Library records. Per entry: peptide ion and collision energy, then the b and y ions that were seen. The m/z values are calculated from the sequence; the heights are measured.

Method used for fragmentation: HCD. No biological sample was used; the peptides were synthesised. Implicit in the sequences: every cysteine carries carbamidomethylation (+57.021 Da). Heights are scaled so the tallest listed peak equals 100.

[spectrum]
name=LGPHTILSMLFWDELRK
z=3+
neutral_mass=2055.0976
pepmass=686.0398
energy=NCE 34
- 147.113 / 23.0 [y1]
- 303.214 / 7.0 [y2]
- 416.298 / 27.0 [y3]
- 423.727 / 12.0 [y6++]
- 497.261 / 23.0 [y7++]
- 506.272 / 9.0 [b5]
- 545.341 / 37.0 [y4]
- 619.356 / 10.0 [b6]
- 660.367 / 86.0 [y5]
- 732.440 / 15.0 [b7]
- 819.472 / 36.0 [b8]
- 846.447 / 100.0 [y6]
- 950.513 / 49.0 [b9]
- 993.515 / 74.0 [y7]
- 1063.597 / 27.0 [b10]
- 1106.599 / 12.0 [y8]
- 1210.665 / 8.0 [b11]

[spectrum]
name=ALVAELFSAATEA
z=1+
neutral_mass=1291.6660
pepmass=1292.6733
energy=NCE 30
- 185.128 / 22.0 [b2]
- 284.197 / 41.0 [b3]
- 355.234 / 32.0 [b4]
- 484.277 / 100.0 [b5]
- 597.361 / 88.0 [b6]
- 744.429 / 45.0 [b7]
- 831.461 / 22.0 [b8]
- 902.498 / 12.0 [b9]
- 973.535 / 18.0 [b10]

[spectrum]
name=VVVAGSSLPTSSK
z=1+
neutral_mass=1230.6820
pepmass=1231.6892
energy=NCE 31
- 199.144 / 3.0 [b2]
- 298.213 / 6.0 [b3]
- 321.177 / 7.0 [y3]
- 369.250 / 4.0 [b4]
- 422.225 / 2.0 [y4]
- 426.271 / 4.0 [b5]
- 513.303 / 4.0 [b6]
- 519.277 / 100.0 [y5]
- 600.335 / 5.0 [b7]
- 632.361 / 14.0 [y6]
- 713.419 / 6.0 [b8]
- 719.393 / 8.0 [y7]
- 806.425 / 5.0 [y8]
- 863.447 / 11.0 [y9]
- 934.484 / 8.0 [y10]
- 1033.552 / 8.0 [y11]
- 1085.584 / 5.0 [b12]

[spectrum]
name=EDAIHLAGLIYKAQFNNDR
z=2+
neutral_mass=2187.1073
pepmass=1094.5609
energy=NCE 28
- 175.119 / 40.0 [y1]
- 566.257 / 80.0 [b5]
- 679.341 / 80.0 [b6]
- 750.378 / 80.0 [b7]
- 793.359 / 20.0 [y6]
- 807.400 / 20.0 [b8]
- 864.396 / 40.0 [y7]
- 880.466 / 100.0 [y15++]
- 920.484 / 40.0 [b9]
- 972.526 / 60.0 [y17++]
- 992.491 / 40.0 [y8]
- 1033.568 / 40.0 [b10]
- 1155.554 / 60.0 [y9]
- 1268.638 / 40.0 [y10]
- 1438.744 / 60.0 [y12]
- 1509.781 / 60.0 [y13]